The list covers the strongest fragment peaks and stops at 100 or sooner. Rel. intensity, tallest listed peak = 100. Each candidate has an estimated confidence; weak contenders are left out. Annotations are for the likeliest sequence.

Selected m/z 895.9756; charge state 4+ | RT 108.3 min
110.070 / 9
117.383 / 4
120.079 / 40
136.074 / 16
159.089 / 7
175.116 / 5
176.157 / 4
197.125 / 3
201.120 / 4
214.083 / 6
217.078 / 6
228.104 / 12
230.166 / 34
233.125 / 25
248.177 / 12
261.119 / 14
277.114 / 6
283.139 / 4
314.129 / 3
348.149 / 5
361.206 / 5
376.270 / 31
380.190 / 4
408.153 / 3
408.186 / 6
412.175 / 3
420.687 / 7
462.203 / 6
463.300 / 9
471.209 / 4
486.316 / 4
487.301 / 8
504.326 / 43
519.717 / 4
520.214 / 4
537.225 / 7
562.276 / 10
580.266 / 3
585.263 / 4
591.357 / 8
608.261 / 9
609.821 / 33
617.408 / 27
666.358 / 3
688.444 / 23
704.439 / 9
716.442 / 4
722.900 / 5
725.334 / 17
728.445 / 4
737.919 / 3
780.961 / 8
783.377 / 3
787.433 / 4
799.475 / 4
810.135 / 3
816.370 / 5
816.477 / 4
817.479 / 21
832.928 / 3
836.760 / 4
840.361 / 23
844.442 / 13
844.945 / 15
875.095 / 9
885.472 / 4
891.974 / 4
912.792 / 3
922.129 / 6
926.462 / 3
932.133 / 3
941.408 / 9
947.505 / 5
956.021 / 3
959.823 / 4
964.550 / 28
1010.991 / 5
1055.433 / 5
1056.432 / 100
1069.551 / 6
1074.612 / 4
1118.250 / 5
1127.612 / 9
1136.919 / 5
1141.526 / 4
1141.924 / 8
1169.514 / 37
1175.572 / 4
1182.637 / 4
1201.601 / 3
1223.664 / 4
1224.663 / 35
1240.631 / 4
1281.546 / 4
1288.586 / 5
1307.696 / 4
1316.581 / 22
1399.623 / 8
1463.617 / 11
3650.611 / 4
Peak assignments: 230.166 is whole tag, 376.270 is y1, 463.300 is y2, 591.357 is y3, 609.821 is b9(2+), 666.358 is b10(2+), 704.439 is y4, 716.442 is y8(2+), 722.900 is b11(2+), 780.961 is y9(2+), 844.442 is b13(2+), 844.945 is b13(2+) iso1, 922.129 is b20(3+), 947.505 is y12(2+), 959.823 is b21(3+), 1010.991 is b16(2+), 1074.612 is y7, 1201.601 is b9-17
Interpretation: [TMT6plex]-STSLSRLEDLLQDSMDEK[TMT6plex]EQLIQSK[TMT6plex]
Match probability: 90%
PTMs: a TMT 6/10/11-plex tag on the N-terminus, a TMT 6/10/11-plex tag on K18 and a TMT 6/10/11-plex tag on K25 | Molecular formula: C144[13C]12H265N36[15N]3O53S | Theoretical neutral mass: 3579.9274 Da | Mass error: -15.1 ppm | Matched intensity: 20% | Organism: Mus musculus | Order not shown by the fragments: S1-D9, Q12-D13, S14-D16, E19-Q20
Likely interfering peptide: [TMT6plex]-MSNYDTDLFM[Oxidation]PYFEAIQK[TMT6plex]/3 at m/z 896.43, with 504.326 is y2, 562.276 is b3, 617.408 is y3, 688.444 is y4, 725.334 is b4, 840.361 is b5, 941.408 is b6, 964.550 is y6, 1056.432 is b7, 1127.612 is y7, 1169.514 is b8, 1224.663 is y8, 1316.581 is b9, 1463.617 is b10

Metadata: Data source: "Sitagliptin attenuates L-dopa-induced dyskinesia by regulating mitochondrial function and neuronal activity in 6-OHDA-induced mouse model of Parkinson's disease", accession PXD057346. Sample source (organism): Mus musculus. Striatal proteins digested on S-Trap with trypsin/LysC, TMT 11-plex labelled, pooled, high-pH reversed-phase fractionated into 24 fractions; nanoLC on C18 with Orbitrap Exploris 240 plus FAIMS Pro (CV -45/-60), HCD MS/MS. Experimental condition: run type: fraction series; material: striatum; mixed conditions: vehicle + L-dopa and sitagliptin + L-dopa; fraction: fraction 07. Protease used: trypsin. Fragment spectra were generated by HCD and measured on Orbitrap Exploris 240.